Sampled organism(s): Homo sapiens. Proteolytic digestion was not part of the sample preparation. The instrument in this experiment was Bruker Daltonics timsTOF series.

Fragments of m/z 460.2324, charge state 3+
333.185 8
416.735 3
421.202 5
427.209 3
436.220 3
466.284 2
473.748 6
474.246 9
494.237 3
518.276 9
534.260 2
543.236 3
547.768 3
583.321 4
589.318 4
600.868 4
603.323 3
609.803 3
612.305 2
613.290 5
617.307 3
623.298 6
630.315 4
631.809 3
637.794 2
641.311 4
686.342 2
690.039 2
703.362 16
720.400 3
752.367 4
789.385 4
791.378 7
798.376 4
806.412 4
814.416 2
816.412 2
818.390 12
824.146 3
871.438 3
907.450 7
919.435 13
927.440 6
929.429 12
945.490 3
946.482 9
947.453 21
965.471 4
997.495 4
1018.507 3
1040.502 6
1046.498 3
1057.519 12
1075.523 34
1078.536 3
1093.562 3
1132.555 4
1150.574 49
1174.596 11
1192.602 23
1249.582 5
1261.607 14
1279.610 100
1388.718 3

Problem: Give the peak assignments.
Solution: y2 at 333.185; y9(3+) at 427.209; y7(2+) at 518.276; y5-NH3 at 789.385; y5 at 806.412; y6 at 907.450; y7-NH3 at 1018.507; b8 at 1046.498; y8-H2O at 1132.555; y8 at 1150.574; b9 at 1174.596; y9-H2O at 1261.607; y9 at 1279.610

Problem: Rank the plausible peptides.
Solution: VEDKTRWMKW (secure, 99%)